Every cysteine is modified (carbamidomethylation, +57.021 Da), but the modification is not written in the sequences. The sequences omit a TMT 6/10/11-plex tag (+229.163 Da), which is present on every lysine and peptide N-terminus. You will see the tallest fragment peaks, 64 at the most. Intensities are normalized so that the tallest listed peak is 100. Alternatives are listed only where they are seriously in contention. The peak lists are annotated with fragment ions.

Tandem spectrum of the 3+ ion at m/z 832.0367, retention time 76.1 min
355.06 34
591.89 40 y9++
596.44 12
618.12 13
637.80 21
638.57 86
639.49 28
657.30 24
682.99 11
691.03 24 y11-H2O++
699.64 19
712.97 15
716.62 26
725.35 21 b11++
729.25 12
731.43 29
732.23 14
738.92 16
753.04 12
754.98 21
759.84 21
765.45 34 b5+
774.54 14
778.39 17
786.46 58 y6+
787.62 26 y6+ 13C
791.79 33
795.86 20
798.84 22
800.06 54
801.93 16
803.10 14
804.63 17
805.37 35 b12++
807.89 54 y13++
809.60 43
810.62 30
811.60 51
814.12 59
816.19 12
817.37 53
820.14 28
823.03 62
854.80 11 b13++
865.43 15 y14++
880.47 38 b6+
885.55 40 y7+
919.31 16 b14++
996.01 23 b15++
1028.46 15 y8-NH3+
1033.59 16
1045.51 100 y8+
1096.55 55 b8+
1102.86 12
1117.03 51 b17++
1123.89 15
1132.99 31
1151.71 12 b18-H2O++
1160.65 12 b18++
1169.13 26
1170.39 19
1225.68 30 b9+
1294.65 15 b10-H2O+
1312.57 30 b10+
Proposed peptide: SIGYDDTDESHCVEH(ox)IESR
Estimated probability: 0.75
Precursor neutral mass: 2493.088 Da

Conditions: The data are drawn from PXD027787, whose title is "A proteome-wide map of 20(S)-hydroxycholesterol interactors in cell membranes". Source species: Mus musculus. The sample: strain: NIH3T3; material: cell lysate; extract: biotinylated 20(S)-hydroxycholesterol probe pulldown; method: TMT6plex labelling, real-time search. Digestion enzyme: trypsin. Fragmentation technique: CID. Fragments were measured at unit resolution, so match them within 0.5 m/z.